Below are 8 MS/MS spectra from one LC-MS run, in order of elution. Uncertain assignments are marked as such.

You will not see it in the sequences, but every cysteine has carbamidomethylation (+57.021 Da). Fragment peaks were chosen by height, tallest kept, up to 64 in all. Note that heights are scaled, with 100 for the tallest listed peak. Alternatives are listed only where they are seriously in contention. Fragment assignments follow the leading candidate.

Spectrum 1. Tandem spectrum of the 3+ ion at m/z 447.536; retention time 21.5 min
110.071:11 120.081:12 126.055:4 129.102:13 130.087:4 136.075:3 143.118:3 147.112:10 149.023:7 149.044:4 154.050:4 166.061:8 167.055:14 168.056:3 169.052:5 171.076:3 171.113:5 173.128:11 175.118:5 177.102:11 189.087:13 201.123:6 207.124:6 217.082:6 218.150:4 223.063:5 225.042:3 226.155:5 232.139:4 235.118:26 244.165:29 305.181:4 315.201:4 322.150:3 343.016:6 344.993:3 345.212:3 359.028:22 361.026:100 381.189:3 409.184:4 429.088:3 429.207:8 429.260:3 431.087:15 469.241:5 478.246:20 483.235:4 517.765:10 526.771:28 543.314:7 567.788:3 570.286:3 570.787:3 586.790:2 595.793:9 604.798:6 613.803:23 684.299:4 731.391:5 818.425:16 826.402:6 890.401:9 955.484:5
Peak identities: 175.118 [y1 +R], 232.139 [y2 +G], 890.401 [y8], 217.082 [b2 +SE], 826.402 [y8-CH4SO], 189.087 [a2], 110.071 [immonium H]
Suggested sequence: SEPHPLM[+15.9949]EGDGR (25%)
Another precursor seems to contribute: ISSPHSSTPTTPK (3+, m/z 447.23): 147.112 [y1], 201.123 [b2], 244.165 [y2], 345.212 [y3], 543.314 [y5], 731.391 [y7], 818.425 [y8], 955.484 [y9]

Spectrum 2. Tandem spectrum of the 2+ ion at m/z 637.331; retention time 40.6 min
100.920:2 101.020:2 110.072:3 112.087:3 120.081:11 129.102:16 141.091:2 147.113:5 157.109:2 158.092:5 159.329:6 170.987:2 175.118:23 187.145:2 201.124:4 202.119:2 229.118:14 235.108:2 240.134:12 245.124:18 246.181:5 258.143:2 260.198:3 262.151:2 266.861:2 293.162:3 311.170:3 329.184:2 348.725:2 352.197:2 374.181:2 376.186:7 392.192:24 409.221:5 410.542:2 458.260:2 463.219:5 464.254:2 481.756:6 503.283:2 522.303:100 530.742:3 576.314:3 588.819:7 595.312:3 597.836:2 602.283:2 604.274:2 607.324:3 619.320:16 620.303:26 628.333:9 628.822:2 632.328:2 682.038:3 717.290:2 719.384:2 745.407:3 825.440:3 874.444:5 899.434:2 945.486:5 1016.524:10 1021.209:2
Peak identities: 147.113 [y1 +K], 260.198 [y2 +L], 503.283 [y4 +NE], 632.328 [y5 +E], 745.407 [y6 +L], 874.444 [y7 +E], 945.486 [y8 +A], 1016.524 [y9 +A], 258.143 [b2 +EK], 329.184 [b3 +A], 129.102 [y1-H2O], 240.134 [b2-H2O], 311.170 [b3-H2O], 628.333 [precursor-H2O(2+)], 628.822 [precursor-NH3(2+)]
Suggested sequence: EKAAELENELK (90%)
PTMs: none | Theoretical neutral mass: 1272.6561 Da | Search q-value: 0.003 | Species: Marchantia polymorpha

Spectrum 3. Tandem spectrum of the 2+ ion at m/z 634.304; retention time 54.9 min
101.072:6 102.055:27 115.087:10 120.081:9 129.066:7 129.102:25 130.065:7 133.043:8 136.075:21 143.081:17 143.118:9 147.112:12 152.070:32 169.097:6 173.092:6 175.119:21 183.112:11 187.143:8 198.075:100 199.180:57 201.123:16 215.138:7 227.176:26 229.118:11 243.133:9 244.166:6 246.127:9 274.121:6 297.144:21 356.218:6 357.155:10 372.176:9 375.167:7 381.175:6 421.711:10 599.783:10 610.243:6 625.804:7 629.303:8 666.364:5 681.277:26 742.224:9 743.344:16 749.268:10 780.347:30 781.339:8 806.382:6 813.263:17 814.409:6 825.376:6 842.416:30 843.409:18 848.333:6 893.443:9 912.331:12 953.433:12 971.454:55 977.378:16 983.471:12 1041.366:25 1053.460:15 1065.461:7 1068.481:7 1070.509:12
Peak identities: 175.119 [y1 +R], 610.243 [y5], 681.277 [y6 +A], 780.347 [y7 +V], 893.443 [y8 +L], 1053.460 [y9 +C], 215.138 [b2 +LT], 375.167 [b3 +C], 357.155 [b3-H2O], 187.143 [a2], 133.043 [immonium C(cam)]
Suggested sequence: LTCLVACGSMR (90%)
PTMs: only the fixed ones | Theoretical neutral mass: 1266.5883 Da | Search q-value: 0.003 | Species: Marchantia polymorpha

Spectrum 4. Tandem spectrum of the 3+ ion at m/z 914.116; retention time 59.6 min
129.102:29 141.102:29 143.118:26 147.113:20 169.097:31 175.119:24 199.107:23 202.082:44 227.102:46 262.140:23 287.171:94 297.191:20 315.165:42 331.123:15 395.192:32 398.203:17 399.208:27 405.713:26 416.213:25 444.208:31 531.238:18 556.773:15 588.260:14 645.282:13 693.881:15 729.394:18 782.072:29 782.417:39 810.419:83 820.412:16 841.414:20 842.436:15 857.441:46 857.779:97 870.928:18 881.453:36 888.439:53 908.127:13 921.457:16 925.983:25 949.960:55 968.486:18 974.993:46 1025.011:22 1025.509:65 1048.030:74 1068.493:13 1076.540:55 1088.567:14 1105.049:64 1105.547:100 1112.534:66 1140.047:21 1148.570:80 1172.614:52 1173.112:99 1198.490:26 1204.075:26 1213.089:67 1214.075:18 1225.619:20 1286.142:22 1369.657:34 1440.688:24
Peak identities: none made
Suggested sequence: not identified

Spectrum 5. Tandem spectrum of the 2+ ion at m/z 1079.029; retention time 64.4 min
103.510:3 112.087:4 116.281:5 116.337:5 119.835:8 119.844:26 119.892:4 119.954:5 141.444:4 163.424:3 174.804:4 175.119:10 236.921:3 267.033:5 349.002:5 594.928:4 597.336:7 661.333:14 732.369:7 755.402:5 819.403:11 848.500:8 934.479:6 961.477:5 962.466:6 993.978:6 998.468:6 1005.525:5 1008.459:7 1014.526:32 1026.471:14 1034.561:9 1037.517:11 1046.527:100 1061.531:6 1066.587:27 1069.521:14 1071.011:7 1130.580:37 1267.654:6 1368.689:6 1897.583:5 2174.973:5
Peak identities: none made
Suggested sequence: unassigned

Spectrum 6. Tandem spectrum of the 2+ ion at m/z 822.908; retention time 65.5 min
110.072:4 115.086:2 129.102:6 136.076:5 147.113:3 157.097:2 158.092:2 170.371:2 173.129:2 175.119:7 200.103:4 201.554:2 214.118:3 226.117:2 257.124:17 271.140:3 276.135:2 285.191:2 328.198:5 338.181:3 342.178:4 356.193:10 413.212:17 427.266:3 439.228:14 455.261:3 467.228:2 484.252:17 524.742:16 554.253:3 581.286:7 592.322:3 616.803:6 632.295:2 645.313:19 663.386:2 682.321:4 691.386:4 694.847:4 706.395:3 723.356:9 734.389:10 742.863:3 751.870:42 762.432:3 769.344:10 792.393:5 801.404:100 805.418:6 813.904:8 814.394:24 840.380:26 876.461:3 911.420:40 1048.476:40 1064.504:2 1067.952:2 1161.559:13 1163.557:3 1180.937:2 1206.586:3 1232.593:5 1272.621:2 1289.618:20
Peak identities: none made
Suggested sequence: no confident match

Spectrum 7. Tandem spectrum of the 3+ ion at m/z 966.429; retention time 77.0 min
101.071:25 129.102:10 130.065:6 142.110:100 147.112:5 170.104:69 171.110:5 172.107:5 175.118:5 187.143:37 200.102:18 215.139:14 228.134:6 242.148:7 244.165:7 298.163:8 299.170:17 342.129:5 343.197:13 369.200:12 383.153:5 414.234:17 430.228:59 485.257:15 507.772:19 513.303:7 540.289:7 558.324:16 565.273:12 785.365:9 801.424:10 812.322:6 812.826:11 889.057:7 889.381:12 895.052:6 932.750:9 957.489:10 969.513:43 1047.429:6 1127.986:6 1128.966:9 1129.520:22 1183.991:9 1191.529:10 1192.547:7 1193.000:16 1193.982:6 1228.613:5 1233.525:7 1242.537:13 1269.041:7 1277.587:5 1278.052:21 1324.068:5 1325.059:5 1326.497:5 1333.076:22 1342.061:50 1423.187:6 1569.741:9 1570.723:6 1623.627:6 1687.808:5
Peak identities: none made
Suggested sequence: unassigned

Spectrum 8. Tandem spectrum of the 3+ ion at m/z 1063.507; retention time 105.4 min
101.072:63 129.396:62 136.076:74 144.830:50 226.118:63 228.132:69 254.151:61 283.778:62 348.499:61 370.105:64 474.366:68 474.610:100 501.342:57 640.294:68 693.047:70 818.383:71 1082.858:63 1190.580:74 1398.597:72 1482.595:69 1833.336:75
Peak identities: none made
Suggested sequence: no confident match

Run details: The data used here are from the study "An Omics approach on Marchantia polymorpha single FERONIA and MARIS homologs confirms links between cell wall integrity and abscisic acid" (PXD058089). The biological material was derived from Marchantia polymorpha. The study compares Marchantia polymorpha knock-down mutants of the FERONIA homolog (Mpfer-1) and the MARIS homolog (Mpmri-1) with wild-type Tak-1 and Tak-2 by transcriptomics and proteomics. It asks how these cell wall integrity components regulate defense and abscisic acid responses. Sample details: run type: fraction series; material: thallus with rhizoids; pooled conditions: Tak-1, Tak-2, Mpfer-1, Mpmri-1; extract: strong cation exchange fractionation; fraction: SCX fraction 7. Proteins were subjected to digestion with trypsin. Fragmentation was carried out by HCD, with Q Exactive Plus as the instrument.